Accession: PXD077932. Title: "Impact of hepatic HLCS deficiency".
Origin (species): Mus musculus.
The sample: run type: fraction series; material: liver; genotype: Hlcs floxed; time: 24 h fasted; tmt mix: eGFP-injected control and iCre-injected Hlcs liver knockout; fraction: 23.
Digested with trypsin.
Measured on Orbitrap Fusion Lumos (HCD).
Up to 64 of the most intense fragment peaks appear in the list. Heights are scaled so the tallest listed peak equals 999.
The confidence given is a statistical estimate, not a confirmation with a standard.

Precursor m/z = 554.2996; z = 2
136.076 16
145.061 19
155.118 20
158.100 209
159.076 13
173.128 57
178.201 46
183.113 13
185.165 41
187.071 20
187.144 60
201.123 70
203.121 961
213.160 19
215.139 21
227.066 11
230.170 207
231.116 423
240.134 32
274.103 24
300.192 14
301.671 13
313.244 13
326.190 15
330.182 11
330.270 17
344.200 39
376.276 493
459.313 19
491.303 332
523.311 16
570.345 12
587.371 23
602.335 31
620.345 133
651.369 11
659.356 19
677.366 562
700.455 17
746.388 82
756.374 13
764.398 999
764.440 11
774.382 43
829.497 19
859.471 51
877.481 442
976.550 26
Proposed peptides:
  MVLSGEDK[TMT6plex]: near certain
Molecular formula: C44[13C]4H83N10[15N]O16S
Calculated monoisotopic mass: 1106.5845 Da
Explained intensity: 89%
Cleavages seen: 7 of 7
Observed mass: 1106.585 Da
Residues whose order the peaks leave open: none
Labelled peaks:
764.40 → y5+
203.12 → a2+
677.37 → y4+
376.28 → y1+
877.48 → y6+
231.12 → b2+
491.30 → y2+
230.17 → cleaved tag
620.35 → y3+
746.39 → y5-H2O+
201.12 → internal LS
173.13 → internal LS-CO
859.47 → y6-H2O+
185.17 → internal VL-CO
344.20 → b3+
602.34 → y3-H2O+
976.55 → y7+
274.10 → internal SGE
187.07 → internal GE
659.36 → y4-H2O+
145.06 → internal SG
213.16 → internal VL
326.19 → b3-H2O+
300.19 → internal VLS
159.08 → internal GE-CO
183.11 → internal LS-H2O
330.18 → y4-H2O++